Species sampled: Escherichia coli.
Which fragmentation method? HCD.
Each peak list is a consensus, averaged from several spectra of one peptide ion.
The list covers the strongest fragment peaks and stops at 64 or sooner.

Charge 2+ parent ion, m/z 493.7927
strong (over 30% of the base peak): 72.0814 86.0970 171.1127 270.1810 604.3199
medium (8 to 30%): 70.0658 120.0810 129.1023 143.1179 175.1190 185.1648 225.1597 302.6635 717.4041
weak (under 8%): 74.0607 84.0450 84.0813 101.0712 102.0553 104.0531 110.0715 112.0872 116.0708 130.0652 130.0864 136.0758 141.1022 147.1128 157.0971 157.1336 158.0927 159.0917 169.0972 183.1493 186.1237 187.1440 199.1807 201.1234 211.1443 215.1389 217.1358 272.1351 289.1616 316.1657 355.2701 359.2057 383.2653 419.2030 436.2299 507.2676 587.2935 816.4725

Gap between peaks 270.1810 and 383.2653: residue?
Spacing 113.0843 -> leucine or isoleucine (L/I), residue mass 113.0841.

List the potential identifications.
GLVIPAFNR
Certainty: very strong
Could also be: none in contention

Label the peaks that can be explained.
immonium P 70.0658; immonium V 72.0814; immonium L/I 86.0970; immonium R-NH3 112.0872; immonium F 120.0810; internal PA-CO 141.1022; a2 143.1179; y1-NH3 158.0927; internal PA 169.0972; b2 171.1127; y1 175.1190; internal IP-CO 183.1493; internal IP 211.1443; b3 270.1810; y2-NH3 272.1351; y2 289.1616; y5^2 302.6635; internal PAF 316.1657; a4 355.2701; y6^2 359.2057; b4 383.2653; y3-NH3 419.2030; y3 436.2299; y4 507.2676; y5-NH3 587.2935; y5 604.3199; y6 717.4041; y7 816.4725

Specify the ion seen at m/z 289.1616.
Ion: y2. m/z: 289.1616. Corresponds to the last 2 residues (NR), charge 1+.

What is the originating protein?
Type I restriction enzyme EcoKI endonuclease subunit (hsdR, P08956), residues 701 to 709.